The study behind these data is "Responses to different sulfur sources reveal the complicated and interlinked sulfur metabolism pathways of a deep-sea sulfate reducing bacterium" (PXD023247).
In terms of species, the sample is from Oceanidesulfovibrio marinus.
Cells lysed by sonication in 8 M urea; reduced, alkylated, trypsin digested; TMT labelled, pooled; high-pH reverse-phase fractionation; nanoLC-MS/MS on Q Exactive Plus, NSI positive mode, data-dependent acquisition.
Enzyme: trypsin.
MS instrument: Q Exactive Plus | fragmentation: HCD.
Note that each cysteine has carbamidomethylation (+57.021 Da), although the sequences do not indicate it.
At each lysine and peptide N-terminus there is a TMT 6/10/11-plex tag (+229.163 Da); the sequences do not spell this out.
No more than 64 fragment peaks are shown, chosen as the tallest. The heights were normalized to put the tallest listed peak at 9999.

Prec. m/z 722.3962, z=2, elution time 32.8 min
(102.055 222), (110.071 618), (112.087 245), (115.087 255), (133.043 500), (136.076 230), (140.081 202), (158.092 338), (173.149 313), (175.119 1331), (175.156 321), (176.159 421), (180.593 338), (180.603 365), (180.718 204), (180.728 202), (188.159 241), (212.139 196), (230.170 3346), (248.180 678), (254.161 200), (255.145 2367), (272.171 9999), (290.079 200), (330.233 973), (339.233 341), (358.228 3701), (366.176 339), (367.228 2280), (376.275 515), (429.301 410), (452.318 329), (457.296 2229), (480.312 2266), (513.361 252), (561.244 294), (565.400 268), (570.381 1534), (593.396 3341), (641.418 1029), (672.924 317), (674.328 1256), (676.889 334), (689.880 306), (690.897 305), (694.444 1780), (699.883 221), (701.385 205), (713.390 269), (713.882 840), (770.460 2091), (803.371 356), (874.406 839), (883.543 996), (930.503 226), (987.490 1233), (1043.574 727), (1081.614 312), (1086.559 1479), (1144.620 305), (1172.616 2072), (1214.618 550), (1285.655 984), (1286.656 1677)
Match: QVLAEICEPR
Reliability: very high
Mods: only the fixed ones
Elemental formula: C59[13C]4H107N16[15N]O19S
Backbone bonds with an ion: 9 of 9
From protein: Cell division protein FtsA (ftsA, A0A6P1ZMZ6)
Protein's organism: Oceanidesulfovibrio marinus
Measured neutral mass: 1442.778 Da
Labelled peaks: y2+ = 272.171 | b1+ = 358.228 | whole tag = 230.170 | y2-NH3+ = 255.145 | b2+ = 457.296 | b5+ = 770.460 | b8+ = 1172.616 | b3+ = 570.381 | y9+ = 1086.559 | y1+ = 175.119 | y5+ = 674.328 | y8+ = 987.490 | b4+ = 641.418 | b6+ = 883.543 | a1+ = 330.233 | prec-NH3++ = 713.882 | y7+ = 874.406 | b7+ = 1043.574 | immonium C(cam) = 133.043 | a2+ = 429.301 | y6+ = 803.371 | y1-NH3+ = 158.092 | a8+ = 1144.620 | y4+ = 561.244 | prec-H2O++ = 713.390 | immonium R-NH3 = 112.087 | immonium E = 102.055 | internal CE = 290.079 | y2-H2O+ = 254.161